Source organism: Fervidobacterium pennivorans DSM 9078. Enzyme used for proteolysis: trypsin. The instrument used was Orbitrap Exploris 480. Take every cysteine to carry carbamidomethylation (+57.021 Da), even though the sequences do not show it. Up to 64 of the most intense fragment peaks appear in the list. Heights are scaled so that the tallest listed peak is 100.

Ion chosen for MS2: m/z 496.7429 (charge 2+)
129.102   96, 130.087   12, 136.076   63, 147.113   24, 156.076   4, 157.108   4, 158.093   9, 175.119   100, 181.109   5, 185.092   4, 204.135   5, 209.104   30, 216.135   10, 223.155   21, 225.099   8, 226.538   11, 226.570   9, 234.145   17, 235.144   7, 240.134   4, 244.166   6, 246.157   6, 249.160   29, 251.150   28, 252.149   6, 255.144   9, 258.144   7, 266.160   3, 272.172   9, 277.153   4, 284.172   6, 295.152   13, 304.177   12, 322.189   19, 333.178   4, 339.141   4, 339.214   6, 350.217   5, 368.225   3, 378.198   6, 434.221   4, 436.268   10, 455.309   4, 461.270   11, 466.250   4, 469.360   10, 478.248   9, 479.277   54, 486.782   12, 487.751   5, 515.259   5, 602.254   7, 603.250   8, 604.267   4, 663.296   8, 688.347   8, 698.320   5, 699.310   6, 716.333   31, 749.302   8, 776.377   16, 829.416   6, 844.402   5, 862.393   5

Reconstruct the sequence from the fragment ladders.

At charge 2+, a precursor m/z of 496.7429 gives a neutral mass of 991.471 Da.

y series, C-terminal end first, starting from the mass of water plus a proton (19.018):
y1 147.113: +128.095 = K
y2 204.135: +57.022 = G
y4 378.198: +174.063 = possibly S + S
y5 515.259: +137.061 = H
y7 716.333: +201.074 = a gap, perhaps N + S
y8 829.416: +113.083 = L/I
Last y -> MH+ (whole peptide): 163.06 = Y

These singly charged ions give only part of the sequence: YL<201.074>H<174.063>GK. Any L could be I.

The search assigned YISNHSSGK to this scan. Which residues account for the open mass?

- SN: calculated 201.075, observed 201.074
- SS: calculated 174.064, observed 174.063
Peptide mass: 991.472 Da (calculated).

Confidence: 0.99
Peak labels:
y1-H2O: 129.102
immonium Y: 136.076
y7: 716.333
a2: 249.160
y1: 147.113
y1-NH3: 130.087
y8: 829.416
y7-NH3: 699.310
y4: 378.198
y7-H2O: 698.320
y2: 204.135
y5: 515.259
SNH internal: 339.141
b2: 277.153